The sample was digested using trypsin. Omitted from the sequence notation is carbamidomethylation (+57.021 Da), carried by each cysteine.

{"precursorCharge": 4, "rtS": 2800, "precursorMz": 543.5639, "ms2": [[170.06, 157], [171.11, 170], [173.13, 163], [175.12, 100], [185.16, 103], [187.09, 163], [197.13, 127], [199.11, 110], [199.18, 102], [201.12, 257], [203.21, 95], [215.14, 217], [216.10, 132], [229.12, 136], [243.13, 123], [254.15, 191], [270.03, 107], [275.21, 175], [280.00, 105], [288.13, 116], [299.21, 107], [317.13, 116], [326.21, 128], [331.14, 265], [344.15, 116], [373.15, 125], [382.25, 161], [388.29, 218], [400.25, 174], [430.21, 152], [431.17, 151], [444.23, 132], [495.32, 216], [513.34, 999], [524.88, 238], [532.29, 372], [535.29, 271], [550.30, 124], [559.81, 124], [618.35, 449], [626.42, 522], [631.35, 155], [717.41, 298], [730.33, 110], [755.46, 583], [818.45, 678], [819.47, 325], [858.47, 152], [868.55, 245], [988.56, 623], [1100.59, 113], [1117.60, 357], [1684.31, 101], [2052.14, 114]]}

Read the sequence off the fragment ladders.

Converting the precursor at m/z 543.5639 (4+) to neutral mass gives 2170.226 Da.

The y series goes from the C-terminus, and its starting value is water plus a proton (19.018):
y2 275.21: +256.19 = tentatively K + K
y3 388.29: +113.08 = L/I
y5 618.35: +230.06 = tentatively D + D
y6 717.41: +99.06 = V
y7 818.45: +101.04 = T
y9 988.56: +170.11 = possibly A + V, or G + L/I (order not shown)
y10 1117.60: +129.04 = E
MH+ exceeds the last y ion by 1053.63, corresponding to residues left unassigned

From the N-terminus, the b series, with one proton (1.007) as its origin:
b? 299.21: +298.20 = residues left unassigned
b? 400.25: +101.04 = T
b? 513.34: +113.09 = L/I
b? 626.42: +113.08 = L/I
b? 755.46: +129.04 = E
b? 868.55: +113.09 = L/I

From b 868.55, y 1117.60 and the neutral mass: 186.09 = W

Result: [298.20 Da]TLLELWE[170.11 Da]TV[230.06 Da]L[256.19 Da], incomplete where a mass is shown. L stands for leucine or isoleucine, which have the same mass.

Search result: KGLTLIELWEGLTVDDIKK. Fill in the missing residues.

- KGL: calculated 298.200, observed 298.20
- GL: calculated 170.106, observed 170.11
- DD: calculated 230.054, observed 230.06
- KK: calculated 256.190, observed 256.19
Whole peptide: calculated 2170.225 Da, measured 2170.226.

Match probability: 99%
Annotation: y2 (275.21), y3 (388.29), y5 (618.35), y6 (717.41), y7 (818.45), y9 (988.56), y10 (1117.60), b3 (299.21), b4 (400.25), b5 (513.34), b6 (626.42), b7 (755.46), b8 (868.55), y10-NH3 (1100.59), y10-H2O^2 (550.30), b4-H2O (382.25), b5-H2O (495.32), int. GL (171.11), int. TV-CO (173.13), int. LT-H2O (197.13), int. TV (201.12), int. LT (215.14), int. IE (243.13), int. WEG (373.15), int. TVDD (431.17)